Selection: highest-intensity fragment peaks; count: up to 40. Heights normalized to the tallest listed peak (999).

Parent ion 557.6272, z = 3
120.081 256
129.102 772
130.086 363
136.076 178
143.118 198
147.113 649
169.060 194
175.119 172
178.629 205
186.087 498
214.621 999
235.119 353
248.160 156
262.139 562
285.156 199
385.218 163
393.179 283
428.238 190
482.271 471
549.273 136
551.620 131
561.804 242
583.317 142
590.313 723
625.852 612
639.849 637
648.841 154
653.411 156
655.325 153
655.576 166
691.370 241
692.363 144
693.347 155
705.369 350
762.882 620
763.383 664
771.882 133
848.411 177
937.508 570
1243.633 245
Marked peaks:
ion	m/z
y1	147.113
y2	262.139
y3	393.179
y5	549.273
y8	848.411
y12	1243.633
b3	428.238
b3(2+)	214.621
b10(2+)	561.804
b11(2+)	590.313
b12(2+)	639.849
b13(2+)	705.369
b14(2+)	762.882
y1-H2O	129.102
y1-NH3	130.086
b6-H2O	692.363
b6-NH3	693.347
precursor-H2O(3+)	551.620
int. GQ	186.087
b14(2+)+i	763.383
Matches:
1. RRDPGQLGLEGVMDK, confident
Calculated monoisotopic mass: 1669.8570 Da
Mass error: +1.7 ppm
Share of listed intensity explained: 64%
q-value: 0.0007
Species: Caulobacter vibrioides
Precursor neutral mass: 1669.860 Da

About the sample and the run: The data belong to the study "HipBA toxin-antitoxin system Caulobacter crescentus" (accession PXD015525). The sample derives from Caulobacter vibrioides NA1000. The study examines three hipBA toxin-antitoxin modules in Caulobacter crescentus and their role in antibiotic persistence and phosphorylation of aminoacyl-tRNA synthetases. These runs are an initial phosphoproteome of unstressed wild-type NA1000 in exponential growth, analysed as strong cation exchange fractions enriched for phosphopeptides. Conditions of this sample: strain: NA1000; material: cells; genotype: wild type; time: exponential phase; medium: PYE; extract: SCX fraction, IMAC phosphopeptide enrichment. Protease used: trypsin. Setup: Q Exactive, HCD.